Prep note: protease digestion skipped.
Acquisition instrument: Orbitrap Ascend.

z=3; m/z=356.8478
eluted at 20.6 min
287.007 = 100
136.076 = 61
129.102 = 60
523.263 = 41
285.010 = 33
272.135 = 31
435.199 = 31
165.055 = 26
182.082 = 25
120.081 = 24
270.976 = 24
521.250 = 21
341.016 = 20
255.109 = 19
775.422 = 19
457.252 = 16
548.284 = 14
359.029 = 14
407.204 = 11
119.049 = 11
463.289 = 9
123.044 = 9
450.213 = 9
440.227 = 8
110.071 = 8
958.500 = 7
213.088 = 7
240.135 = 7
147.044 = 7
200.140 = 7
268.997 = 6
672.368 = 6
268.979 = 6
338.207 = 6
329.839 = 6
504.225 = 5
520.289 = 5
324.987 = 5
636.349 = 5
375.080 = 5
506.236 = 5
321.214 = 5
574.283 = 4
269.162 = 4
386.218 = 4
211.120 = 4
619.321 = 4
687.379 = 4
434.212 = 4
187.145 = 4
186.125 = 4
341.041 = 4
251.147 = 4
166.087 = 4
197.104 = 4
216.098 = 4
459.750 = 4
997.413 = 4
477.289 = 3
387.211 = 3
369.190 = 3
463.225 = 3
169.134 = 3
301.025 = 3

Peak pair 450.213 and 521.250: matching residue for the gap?
The residue mass of alanine (A) is 71.037, which matches the gap of 71.037.

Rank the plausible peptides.
DRYLARQM(ox) 99%

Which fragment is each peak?
136.076 (Imm-Y); 255.109 (b2-NH3); 272.135 (b2); 386.218 (y3-CH4SO); 407.204 (a3); 435.199 (b3); 450.213 (y3); 457.252 (y4-CH4SO); 504.225 (y4-NH3); 520.289 (a4); 521.250 (y4); 548.284 (b4); 619.321 (b5); 775.422 (b6)